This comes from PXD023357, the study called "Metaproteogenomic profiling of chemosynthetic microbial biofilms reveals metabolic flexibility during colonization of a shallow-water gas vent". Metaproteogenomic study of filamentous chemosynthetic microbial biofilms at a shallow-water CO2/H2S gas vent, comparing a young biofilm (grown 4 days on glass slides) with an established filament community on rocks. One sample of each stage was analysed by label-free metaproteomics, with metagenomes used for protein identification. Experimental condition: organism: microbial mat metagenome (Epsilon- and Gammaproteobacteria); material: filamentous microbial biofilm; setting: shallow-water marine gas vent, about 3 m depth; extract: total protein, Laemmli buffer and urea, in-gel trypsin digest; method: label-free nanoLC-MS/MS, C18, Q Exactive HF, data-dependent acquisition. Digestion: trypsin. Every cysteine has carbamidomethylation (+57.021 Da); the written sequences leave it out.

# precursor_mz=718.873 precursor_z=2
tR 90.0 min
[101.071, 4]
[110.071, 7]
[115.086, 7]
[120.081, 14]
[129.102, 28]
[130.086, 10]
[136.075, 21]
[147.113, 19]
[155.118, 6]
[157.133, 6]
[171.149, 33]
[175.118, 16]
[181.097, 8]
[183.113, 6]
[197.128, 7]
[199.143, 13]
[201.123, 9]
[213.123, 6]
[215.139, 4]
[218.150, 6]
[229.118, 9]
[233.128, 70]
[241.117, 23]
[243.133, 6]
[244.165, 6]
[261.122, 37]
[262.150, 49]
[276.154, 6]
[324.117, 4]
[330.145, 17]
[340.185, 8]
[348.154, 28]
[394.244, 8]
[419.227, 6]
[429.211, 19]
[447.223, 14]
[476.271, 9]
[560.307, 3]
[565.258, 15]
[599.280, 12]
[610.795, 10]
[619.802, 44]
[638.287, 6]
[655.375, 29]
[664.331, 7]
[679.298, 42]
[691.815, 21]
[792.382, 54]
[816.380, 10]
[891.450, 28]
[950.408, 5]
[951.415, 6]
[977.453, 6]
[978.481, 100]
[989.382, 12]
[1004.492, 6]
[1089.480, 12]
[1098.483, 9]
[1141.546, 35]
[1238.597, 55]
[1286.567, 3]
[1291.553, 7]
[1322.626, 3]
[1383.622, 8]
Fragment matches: none made
Leading candidate: unassigned
Measured neutral mass: 1435.731 Da